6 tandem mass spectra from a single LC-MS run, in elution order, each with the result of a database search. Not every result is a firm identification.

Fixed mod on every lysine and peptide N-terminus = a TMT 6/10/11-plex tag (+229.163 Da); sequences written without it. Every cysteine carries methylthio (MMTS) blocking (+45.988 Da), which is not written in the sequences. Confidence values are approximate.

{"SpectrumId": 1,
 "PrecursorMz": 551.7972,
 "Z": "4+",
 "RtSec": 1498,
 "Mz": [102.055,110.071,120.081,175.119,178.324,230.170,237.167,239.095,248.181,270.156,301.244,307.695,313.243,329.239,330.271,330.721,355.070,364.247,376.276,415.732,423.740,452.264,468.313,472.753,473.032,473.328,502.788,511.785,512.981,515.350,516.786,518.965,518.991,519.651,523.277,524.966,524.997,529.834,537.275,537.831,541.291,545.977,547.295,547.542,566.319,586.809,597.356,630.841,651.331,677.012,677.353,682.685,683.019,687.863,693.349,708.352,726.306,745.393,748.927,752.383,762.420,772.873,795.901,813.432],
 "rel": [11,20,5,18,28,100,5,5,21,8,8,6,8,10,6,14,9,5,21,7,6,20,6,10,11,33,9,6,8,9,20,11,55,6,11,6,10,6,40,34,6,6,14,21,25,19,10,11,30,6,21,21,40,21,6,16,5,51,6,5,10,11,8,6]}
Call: VRESENEVENEQKR (75%)
Assigned peaks: imm E (102.055), y_1 (175.119), whole tag (230.170), a_1 (301.244), b_3++ (307.695), b_1 (329.239), y_3++ (330.721), b_5++ (415.732), y_5++ (452.264), b_2-NH3 (468.313), b_6++ (472.753), y_2-NH3 (515.350), y_6++ (516.786), b_7++ (537.275), p-H2O++++ (547.295), p-NH3++++ (547.542), y_7++ (566.319), b_8++ (586.809), b_3-NH3 (597.356), y_8++ (630.841), b_9++ (651.331), b_13+++ (677.353), y_9++ (687.863), b_10++ (708.352), y_10++ (752.383), b_11++ (772.873), y_11++ (795.901), b_5-NH3 (813.432)

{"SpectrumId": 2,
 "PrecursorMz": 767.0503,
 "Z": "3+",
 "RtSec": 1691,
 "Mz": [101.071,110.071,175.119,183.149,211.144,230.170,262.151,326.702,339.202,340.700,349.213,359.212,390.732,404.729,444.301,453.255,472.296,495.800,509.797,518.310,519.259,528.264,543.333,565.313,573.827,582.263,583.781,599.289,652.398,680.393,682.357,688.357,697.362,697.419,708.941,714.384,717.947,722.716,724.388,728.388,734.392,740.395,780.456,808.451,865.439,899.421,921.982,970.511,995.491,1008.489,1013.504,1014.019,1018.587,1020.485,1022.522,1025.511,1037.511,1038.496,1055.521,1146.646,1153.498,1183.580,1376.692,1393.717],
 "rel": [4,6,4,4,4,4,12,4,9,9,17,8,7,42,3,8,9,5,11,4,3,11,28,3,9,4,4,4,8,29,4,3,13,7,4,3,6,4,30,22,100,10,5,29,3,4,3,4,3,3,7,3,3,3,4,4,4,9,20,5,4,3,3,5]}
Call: EIAHQPLQPTGPSS(ph)RESR (45%); EIAHQPLQPTGPS(ph)SRESR (40%); EIAHQPLQPT(ph)GPSSRESR (15%)
Positional isomers that this scan does not fully resolve.
Assigned peaks (best match): imm Q (101.071), imm H (110.071), y_1 (175.119), int(PL-CO) (183.149), int(PL) (211.144), whole tag (230.170), y_2 (262.151), int(QPL) (339.202), b_4++ (340.700), b_1 (359.212), b_5++ (404.729), a_2 (444.301), b_6++ (453.255), b_2 (472.296), b_7++ (509.797), y_10-H3PO4++ (528.264), b_3 (543.333), b_8-NH3++ (565.313), b_8++ (573.827), a_4 (652.398), b_4 (680.393), y_13-H3PO4++ (697.362), p-H3PO4+++ (734.392), a_5 (780.456), b_5 (808.451), y_16-H3PO4++ (865.439), y_17-H3PO4++ (921.982), b_16-H3PO4++ (970.511), b_17-H3PO4++ (1014.019), b_7 (1018.587), y_10-H3PO4 (1055.521), b_8 (1146.646), y_10 (1153.498), y_11-H3PO4 (1183.580), y_13-H3PO4 (1393.717)

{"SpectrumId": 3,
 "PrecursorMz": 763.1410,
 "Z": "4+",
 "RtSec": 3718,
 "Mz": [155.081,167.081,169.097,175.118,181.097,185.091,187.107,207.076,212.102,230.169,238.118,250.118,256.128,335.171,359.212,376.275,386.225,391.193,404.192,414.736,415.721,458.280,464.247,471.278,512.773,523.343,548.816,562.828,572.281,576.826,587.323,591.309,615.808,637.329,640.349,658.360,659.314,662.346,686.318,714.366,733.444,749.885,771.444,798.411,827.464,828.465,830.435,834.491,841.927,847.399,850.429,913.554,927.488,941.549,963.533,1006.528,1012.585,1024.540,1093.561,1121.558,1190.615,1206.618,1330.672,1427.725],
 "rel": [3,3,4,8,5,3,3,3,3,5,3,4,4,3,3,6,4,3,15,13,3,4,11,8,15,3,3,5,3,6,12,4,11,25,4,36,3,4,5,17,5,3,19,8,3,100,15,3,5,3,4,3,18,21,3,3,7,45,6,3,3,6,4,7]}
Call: ADLEAVLADVS(ph)Y(ph)LMAM(ox)EKSK isolated at M+2 (40%); ADLEAVLADVSY(ph)LMAM(ox)EKS(ph)K isolated at M+2 (20%); ADLEAVLADVS(ph)Y(ph)LM(ox)AMEKSK isolated at M+2 (15%); ADLEAVLADVS(ph)YLMAM(ox)EKS(ph)K isolated at M+2 (10%)
Positional isomers that this scan does not fully resolve.
Assigned peaks (best match): whole tag (230.169), y_1 (376.275), b_4-H2O (640.349), b_4 (658.360), b_6 (828.465), a_7 (913.554), b_7 (941.549), b_8 (1012.585)

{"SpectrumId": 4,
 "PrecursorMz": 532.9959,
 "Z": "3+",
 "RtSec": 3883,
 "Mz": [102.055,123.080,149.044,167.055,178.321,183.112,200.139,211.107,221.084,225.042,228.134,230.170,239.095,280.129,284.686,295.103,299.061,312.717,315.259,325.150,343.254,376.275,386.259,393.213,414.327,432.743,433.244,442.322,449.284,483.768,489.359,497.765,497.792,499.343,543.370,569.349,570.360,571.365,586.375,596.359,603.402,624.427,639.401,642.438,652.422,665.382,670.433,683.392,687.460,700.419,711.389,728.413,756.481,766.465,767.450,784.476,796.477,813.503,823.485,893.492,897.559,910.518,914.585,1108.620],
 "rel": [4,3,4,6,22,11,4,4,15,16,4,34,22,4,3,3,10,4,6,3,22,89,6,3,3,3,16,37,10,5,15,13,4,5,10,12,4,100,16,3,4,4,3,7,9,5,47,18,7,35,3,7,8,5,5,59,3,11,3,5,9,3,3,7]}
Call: LVEVNLNN(-nh3)IK (40%); LVEVNLN(-nh3)NIK (35%)
Positional isomers that this scan does not fully resolve.
Assigned peaks (best match): imm E (102.055), int(N(-nh3)I-CO) (183.112), int(NL-CO) (200.139), int(N(-nh3)I) (211.107), int(NL) (228.134), whole tag (230.170), a_1 (315.259), int(LNN(-nh3)) (325.150), b_1 (343.254), y_1 (376.275), a_2 (414.327), b_2 (442.322), y_2 (489.359), a_3 (543.370), y_3-NH3 (569.349), b_3 (571.365), y_3 (586.375), a_4 (642.438), b_4-H2O (652.422), b_4 (670.433), y_4-NH3 (683.392), y_4 (700.419), a_5 (756.481), b_5-H2O (766.465), b_5-NH3 (767.450), b_5 (784.476), y_5-NH3 (796.477), y_5 (813.503), b_6 (897.559), y_6-NH3 (910.518), b_8 (1108.620)

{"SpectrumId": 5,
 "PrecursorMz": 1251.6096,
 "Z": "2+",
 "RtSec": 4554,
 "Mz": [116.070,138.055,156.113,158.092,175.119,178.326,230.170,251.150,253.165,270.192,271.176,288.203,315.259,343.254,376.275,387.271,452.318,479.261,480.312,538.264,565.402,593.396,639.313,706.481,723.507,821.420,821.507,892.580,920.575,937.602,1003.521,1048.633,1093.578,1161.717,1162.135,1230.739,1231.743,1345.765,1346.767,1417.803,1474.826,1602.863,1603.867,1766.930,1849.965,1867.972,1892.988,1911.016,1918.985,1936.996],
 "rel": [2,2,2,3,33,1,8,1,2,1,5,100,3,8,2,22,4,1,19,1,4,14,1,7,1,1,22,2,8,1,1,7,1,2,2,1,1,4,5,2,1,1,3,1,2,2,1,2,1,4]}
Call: LHIIDVQLS(ph)DAGEYTCVLR isolated at M+2 (90%); LHIIDVQLSDAGEY(ph)TCVLR isolated at M+2 (5%)
Positional isomers that this scan does not fully resolve.
Cleavages seen: 11 of 18
Assigned peaks (best match): y_1-NH3 (158.092), y_1 (175.119), whole tag (230.170), int(HI) (251.150), y_2-H2O (270.192), y_2-NH3 (271.176), y_2 (288.203), a_1 (315.259), b_1 (343.254), y_3 (387.271), a_2 (452.318), int(HIID) (479.261), b_2 (480.312), a_3 (565.402), b_3 (593.396), b_4 (706.481), b_5 (821.507), a_6 (892.580), b_6 (920.575), b_7 (1048.633), b_8 (1161.717), b_9-H3PO4 (1230.739), b_9-H3PO4 isotope (1231.743), b_10-H3PO4 (1345.765), b_10-H3PO4 isotope (1346.767), b_13-H3PO4 (1602.863), b_13-H3PO4 isotope (1603.867)

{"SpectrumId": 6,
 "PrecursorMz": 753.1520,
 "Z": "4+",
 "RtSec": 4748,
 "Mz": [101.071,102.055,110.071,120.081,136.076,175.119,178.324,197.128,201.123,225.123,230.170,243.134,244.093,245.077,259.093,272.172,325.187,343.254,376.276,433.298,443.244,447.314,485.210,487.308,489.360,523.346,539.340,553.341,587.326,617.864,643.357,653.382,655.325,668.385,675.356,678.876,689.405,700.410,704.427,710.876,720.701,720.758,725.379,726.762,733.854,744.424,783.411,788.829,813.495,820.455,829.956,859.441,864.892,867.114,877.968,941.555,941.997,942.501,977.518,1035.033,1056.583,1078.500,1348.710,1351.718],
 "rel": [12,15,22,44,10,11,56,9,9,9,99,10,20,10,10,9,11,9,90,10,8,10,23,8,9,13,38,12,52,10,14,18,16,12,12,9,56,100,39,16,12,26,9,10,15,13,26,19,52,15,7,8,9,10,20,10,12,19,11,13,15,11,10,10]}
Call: LEDLLQDAQDEKEQLN(deam)EYK (98%)
Cleavages seen: 13 of 18
Assigned peaks: imm Q (101.071), imm E (102.055), imm Y (136.076), whole tag (230.170), b_1 (343.254), y_1 (376.276), y_2 (539.340), b_3 (587.326), y_3 (668.385), b_4 (700.410), y_4 (783.411), b_5 (813.495), y_9++ (820.455), y_10++ (877.968), b_6 (941.555), y_11++ (941.997), y_11++ isotope (942.501), y_12++ (977.518), y_13++ (1035.033), b_7 (1056.583)

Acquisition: The sample comes from Mus musculus. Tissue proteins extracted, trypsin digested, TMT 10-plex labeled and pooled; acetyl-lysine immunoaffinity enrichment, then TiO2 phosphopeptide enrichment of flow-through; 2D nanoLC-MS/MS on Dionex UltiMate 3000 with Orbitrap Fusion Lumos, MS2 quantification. Sample conditions: strain: C57BL/6J; material: quadriceps muscle; extract: TiO2 phosphopeptide enrichment (acetyl-lysine flow-through); sex: female; mixed groups: young, aged, aged + Corylin, pooled reference. Cleavage enzyme: trypsin. Acquisition instrument: Orbitrap Fusion Lumos.